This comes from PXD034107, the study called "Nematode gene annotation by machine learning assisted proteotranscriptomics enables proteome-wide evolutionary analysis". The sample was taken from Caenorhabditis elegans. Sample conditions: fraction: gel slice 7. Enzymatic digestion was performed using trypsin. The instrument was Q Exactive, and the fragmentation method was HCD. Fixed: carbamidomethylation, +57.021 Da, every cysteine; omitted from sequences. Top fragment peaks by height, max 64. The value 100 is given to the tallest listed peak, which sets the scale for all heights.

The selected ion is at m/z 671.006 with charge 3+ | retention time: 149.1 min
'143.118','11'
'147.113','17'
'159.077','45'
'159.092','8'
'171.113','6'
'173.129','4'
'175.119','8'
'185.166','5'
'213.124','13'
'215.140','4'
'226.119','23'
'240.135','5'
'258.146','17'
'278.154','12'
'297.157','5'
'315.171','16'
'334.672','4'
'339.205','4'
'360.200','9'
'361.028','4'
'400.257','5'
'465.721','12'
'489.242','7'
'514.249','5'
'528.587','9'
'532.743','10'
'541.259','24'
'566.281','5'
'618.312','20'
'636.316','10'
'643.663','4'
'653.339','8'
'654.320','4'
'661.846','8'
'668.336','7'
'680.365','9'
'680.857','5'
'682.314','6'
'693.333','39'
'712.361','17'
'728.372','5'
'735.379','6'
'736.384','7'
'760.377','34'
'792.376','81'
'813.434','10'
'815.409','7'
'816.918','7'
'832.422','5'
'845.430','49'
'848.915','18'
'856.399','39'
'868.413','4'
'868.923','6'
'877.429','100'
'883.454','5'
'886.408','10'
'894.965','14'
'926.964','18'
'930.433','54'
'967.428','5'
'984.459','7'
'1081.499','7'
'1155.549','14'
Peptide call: SAVGICSM[+15.9949]GVM[+15.9949]RPELIMK (prob. 80%)
Neutral mass: 2009.996 Da
Ion assignments: y1 (147.113) | b2 (159.077) | b3-H2O (240.135) | b3 (258.146) | y2 (278.154) | b4-H2O (297.157) | y16^3 (618.312) | y12-CH4SO^2 (680.365) | y12^2 (712.361) | y13-CH4SO^2 (760.377) | y13^2 (792.376) | y14-CH4SO^2 (816.918) | y15-CH4SO^2 (845.430) | y14^2 (848.915) | y15-NH3^2 (868.923) | y15^2 (877.429) | y16-CH4SO^2 (894.965) | y16^2 (926.964)